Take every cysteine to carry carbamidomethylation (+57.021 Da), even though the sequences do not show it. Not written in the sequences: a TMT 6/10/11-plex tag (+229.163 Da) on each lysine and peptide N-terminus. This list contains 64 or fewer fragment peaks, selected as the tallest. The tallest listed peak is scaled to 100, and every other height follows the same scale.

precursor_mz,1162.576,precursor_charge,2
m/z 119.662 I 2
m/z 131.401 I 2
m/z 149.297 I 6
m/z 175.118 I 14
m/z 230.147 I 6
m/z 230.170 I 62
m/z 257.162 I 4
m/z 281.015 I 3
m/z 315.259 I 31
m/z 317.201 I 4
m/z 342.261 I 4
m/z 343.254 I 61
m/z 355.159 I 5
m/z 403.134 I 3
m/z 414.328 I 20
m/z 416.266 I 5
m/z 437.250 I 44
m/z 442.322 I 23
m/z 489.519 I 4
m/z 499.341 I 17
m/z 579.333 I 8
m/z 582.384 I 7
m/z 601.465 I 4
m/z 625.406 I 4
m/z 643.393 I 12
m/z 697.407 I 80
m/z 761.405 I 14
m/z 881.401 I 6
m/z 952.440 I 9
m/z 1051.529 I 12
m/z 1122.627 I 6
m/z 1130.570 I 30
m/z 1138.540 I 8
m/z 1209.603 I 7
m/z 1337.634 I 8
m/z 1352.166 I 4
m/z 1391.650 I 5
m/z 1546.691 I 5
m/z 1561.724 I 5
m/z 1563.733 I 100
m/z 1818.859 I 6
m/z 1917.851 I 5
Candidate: LVGM[Oxidation]DPEQASVANQSDYVR
P(correct): 0.99
Alternative assignments: n/a
Modified residues: oxidation on M4
Calculated mass: 2323.1317 Da
Share of listed intensity explained: 84%
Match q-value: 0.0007
Organism: Mus musculus
Measured neutral mass: 2323.137 Da
Marked peaks:
- y1, 175.118
- cleaved tag, 230.170
- y2-NH3, 257.162
- a1, 315.259
- b1, 343.254
- internal PEQ, 355.159
- a2, 414.328
- y3, 437.250
- b2, 442.322
- b3, 499.341
- b5-CH4SO, 697.407
- b5, 761.405
- y7, 881.401
- y8, 952.440
- y9, 1051.529
- p-CH4SO²⁺, 1130.570
- y10, 1138.540
- y11, 1209.603
- y12, 1337.634
- y14-NH3, 1546.691
- y14, 1563.733

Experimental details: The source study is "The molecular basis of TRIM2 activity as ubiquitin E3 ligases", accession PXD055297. The study covers Homo sapiens and Mus musculus. Conditions of this sample: method: TMT isobaric labelling, high pH reversed-phase fractionation, nanoLC-MS/MS DDA; fraction: fraction 10. enzyme=trypsin. The method of fragmentation was HCD.